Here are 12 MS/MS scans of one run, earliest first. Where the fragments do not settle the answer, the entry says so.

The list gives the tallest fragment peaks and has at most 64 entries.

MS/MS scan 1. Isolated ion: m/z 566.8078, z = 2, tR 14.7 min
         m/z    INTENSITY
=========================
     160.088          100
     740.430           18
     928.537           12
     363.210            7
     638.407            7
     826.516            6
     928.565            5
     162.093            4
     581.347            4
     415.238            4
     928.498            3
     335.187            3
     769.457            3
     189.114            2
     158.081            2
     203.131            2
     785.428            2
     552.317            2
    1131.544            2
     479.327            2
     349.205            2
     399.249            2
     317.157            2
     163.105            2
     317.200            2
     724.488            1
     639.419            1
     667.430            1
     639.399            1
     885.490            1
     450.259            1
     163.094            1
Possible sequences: not identified
Precursor neutral mass: 1131.601 Da

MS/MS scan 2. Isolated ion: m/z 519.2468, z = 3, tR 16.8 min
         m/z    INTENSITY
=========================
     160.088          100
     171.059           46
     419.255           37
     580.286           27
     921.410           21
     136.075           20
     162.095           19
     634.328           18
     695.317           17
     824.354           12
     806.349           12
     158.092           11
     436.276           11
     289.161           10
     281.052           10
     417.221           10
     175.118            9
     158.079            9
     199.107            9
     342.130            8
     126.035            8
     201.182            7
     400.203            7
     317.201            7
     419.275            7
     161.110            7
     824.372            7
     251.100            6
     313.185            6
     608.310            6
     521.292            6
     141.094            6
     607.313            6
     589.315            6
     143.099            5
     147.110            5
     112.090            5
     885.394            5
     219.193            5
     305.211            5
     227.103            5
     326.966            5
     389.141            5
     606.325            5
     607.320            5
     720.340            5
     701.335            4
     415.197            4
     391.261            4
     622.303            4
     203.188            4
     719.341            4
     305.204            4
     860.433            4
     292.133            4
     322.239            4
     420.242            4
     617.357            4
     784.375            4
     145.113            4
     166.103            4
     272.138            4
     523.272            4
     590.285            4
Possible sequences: none found
Precursor neutral mass: 1554.719 Da

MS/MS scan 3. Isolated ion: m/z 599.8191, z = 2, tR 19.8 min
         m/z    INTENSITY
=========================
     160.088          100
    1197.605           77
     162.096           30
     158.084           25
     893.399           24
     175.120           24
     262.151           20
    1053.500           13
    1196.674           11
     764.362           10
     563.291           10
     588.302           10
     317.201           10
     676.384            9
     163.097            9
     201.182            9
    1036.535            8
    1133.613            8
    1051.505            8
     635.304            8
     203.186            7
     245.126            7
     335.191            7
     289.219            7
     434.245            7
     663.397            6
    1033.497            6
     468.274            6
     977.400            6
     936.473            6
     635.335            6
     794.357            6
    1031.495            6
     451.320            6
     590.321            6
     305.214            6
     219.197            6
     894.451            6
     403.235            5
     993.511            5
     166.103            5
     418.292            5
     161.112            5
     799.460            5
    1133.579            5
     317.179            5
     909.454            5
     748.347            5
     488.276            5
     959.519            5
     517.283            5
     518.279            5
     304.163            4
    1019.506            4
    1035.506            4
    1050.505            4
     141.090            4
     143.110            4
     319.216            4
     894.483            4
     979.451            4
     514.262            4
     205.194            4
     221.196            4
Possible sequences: none found
Precursor neutral mass: 1197.624 Da

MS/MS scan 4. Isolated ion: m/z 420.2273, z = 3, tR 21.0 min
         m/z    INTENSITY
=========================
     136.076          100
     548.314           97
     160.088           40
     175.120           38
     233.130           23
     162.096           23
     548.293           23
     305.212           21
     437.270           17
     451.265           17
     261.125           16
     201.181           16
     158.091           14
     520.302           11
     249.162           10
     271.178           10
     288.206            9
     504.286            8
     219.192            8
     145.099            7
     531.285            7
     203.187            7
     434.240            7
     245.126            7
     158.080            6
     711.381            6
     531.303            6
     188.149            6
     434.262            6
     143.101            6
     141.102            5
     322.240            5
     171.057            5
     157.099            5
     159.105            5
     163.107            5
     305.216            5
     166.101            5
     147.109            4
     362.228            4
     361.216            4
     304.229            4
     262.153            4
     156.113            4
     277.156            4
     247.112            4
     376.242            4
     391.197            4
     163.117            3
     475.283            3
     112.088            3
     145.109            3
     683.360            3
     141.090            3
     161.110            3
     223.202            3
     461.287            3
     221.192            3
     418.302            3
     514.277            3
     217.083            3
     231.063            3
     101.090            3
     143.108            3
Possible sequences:
- (+304.21)-DQYPYLR (prob. 85%)
Share of listed intensity explained: 55%
Precursor neutral mass: 1257.660 Da
Interpreted peaks:
ion	m/z
y1	175.120
y2	288.206
y3	451.265
y4	548.314
y5	711.381
b2	548.293
y1-NH3	158.091
y2-NH3	271.178
y3-NH3	434.240
y4-NH3	531.285
a2	520.302
a3	683.360
int. YP	261.125
int. YL	277.156
immonium Y	136.076
intact tag	305.212

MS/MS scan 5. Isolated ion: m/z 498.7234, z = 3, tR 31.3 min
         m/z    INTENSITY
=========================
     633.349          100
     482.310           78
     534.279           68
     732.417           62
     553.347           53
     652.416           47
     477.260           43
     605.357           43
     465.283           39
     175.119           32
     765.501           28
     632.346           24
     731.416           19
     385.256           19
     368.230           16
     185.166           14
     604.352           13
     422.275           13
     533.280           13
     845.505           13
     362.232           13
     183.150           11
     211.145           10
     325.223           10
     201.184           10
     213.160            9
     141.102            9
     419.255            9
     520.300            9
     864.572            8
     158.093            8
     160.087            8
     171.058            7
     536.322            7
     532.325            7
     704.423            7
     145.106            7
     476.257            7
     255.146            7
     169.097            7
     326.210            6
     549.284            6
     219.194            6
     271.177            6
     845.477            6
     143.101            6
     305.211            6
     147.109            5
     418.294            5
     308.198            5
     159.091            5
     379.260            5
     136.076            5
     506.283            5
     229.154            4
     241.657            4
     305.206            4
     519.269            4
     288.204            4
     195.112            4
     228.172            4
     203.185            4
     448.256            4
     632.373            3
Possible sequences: unassigned
Precursor neutral mass: 1493.148 Da

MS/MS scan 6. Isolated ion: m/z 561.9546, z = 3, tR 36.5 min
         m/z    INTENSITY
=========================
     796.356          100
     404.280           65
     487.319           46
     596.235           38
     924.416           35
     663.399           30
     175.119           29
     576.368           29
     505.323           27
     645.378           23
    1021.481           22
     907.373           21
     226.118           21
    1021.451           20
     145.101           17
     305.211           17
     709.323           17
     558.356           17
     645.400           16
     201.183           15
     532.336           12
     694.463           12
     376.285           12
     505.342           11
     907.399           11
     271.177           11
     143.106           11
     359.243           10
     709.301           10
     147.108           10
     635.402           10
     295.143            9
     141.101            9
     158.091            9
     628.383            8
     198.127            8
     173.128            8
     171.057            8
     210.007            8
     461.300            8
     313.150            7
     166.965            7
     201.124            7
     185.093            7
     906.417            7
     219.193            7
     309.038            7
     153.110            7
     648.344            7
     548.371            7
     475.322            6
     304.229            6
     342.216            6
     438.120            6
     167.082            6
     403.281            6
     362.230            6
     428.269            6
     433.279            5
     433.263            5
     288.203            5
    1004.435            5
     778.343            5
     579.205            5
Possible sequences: no reliable match
Precursor neutral mass: 1682.842 Da

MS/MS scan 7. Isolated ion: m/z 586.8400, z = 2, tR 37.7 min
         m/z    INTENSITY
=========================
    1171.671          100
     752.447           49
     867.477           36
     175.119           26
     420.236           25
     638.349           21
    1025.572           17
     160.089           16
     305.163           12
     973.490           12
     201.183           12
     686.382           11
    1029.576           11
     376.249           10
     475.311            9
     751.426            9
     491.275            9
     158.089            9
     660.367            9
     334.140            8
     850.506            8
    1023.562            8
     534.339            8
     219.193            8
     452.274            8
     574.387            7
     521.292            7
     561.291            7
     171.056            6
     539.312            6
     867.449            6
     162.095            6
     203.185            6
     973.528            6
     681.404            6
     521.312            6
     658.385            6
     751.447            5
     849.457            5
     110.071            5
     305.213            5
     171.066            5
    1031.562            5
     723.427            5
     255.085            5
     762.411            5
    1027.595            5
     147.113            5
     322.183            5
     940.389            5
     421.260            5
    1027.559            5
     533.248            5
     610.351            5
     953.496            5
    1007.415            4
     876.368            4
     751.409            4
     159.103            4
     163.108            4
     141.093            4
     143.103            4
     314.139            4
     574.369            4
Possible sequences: unknown
Precursor neutral mass: 1171.665 Da

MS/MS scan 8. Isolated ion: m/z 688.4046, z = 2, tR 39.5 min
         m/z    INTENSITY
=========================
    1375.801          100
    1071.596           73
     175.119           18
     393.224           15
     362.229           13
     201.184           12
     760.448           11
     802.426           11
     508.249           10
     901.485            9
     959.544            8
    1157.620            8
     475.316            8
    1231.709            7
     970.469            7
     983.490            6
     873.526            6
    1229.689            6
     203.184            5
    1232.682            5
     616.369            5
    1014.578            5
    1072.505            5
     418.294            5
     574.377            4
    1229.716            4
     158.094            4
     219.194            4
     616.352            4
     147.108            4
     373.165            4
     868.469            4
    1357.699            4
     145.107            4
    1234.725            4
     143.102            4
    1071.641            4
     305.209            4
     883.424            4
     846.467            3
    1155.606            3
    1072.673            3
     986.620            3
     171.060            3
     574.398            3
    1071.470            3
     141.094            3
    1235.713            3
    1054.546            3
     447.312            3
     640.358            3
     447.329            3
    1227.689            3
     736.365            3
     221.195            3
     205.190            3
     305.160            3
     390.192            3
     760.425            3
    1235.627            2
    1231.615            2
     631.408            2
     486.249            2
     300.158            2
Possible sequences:
- (+304.21)-GIRLQNQSR (prob. 35%)
Precursor neutral mass: 1374.795 Da
Interpreted peaks:
ion	m/z
y1	175.119
y7	901.485
y8	1014.578
b1	362.229
b2	475.316
b3	631.408
b6	986.620
y1-NH3	158.094
y4-H2O	486.249
a2	447.329
prec	1375.801
intact tag	305.209

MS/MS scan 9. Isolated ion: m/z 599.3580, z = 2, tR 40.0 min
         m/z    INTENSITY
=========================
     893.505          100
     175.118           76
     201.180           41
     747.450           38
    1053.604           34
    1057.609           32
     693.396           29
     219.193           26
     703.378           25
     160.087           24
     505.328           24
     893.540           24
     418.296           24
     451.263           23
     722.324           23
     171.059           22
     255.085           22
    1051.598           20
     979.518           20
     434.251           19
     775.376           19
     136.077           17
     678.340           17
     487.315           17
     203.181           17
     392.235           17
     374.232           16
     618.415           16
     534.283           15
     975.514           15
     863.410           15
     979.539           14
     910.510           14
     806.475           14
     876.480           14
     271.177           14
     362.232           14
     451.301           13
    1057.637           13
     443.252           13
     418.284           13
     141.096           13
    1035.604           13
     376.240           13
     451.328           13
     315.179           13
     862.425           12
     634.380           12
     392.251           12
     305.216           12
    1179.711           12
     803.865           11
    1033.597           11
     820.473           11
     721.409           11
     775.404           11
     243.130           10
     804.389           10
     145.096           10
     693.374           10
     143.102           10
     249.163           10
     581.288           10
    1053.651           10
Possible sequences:
- (+304.21)-SILEYLR (prob. 65%)
Precursor neutral mass: 1196.701 Da
Interpreted peaks:
ion	m/z
y1	175.118
y3	451.263
y5	693.396
y6	806.475
b1	392.251
b2	505.328
b3	618.415
b4	747.450
b5	910.510
y2-NH3	271.177
b2-H2O	487.315
immonium Y	136.077

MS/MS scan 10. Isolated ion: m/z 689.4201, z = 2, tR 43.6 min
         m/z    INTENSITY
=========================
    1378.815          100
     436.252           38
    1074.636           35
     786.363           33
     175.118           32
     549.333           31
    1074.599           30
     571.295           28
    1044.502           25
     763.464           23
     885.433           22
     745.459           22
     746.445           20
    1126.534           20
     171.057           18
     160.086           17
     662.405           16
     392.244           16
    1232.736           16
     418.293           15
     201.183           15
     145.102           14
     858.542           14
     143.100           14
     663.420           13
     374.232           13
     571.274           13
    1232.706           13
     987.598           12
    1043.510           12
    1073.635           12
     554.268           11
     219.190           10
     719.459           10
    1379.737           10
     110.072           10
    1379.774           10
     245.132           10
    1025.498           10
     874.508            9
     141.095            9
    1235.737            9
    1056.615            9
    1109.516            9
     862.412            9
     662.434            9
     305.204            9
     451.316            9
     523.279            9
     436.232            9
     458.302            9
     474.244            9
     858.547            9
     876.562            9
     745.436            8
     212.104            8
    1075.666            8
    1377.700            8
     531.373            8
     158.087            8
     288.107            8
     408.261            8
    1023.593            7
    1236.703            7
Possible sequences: no reliable match
Precursor neutral mass: 1376.826 Da

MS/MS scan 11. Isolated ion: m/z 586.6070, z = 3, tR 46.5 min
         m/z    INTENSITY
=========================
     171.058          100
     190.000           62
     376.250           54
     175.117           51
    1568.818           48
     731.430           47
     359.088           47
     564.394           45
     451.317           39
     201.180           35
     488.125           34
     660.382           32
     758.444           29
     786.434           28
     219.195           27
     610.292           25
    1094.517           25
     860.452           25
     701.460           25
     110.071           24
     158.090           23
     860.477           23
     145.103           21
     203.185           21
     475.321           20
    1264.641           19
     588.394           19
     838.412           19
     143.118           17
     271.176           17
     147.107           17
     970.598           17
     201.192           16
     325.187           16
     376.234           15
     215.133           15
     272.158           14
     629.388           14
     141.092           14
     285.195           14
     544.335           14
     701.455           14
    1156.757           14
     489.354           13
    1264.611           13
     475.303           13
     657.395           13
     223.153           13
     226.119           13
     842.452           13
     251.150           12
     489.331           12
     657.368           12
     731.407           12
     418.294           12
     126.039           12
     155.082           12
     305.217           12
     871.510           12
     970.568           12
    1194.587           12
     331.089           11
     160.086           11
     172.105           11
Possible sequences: no confident match
Precursor neutral mass: 1756.799 Da

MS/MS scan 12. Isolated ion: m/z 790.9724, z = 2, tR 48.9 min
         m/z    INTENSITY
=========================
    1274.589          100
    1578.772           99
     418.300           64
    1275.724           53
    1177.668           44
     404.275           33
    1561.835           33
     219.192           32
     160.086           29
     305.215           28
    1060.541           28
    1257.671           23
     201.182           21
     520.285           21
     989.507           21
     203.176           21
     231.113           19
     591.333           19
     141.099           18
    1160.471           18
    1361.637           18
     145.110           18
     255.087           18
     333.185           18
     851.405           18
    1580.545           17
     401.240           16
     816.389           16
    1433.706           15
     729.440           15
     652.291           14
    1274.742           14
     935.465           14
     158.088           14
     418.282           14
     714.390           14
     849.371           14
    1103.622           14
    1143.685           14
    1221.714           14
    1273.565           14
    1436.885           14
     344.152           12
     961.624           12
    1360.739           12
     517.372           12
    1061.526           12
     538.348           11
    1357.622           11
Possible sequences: not identified
Precursor neutral mass: 1579.930 Da

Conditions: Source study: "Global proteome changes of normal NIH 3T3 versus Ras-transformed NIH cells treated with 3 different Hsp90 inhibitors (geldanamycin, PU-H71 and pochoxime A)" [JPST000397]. Sampled organism(s): Mus musculus. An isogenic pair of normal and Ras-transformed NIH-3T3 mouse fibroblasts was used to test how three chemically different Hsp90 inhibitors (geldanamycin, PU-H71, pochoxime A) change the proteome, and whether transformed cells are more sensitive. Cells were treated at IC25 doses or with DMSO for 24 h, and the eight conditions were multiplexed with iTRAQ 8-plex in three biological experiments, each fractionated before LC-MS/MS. Cell pellets after 24 h inhibitor or DMSO treatment; tryptic digestion, iTRAQ 8-plex labelling, peptide fractionation, LC-MS/MS on TripleTOF 5600, quantification with ProteinPilot. Recorded for this sample: material: cultured fibroblast cells; time: 24 h treatment; medium: DMEM with 10% fetal bovine serum; mixed in run: normal NIH-3T3 and Ras-transformed NIH-3T3 cells treated with vehicle (DMSO), geldanamycin, PU-H71 or pochoxime A. Cleaved with trypsin. Measured on TripleTOF 5600.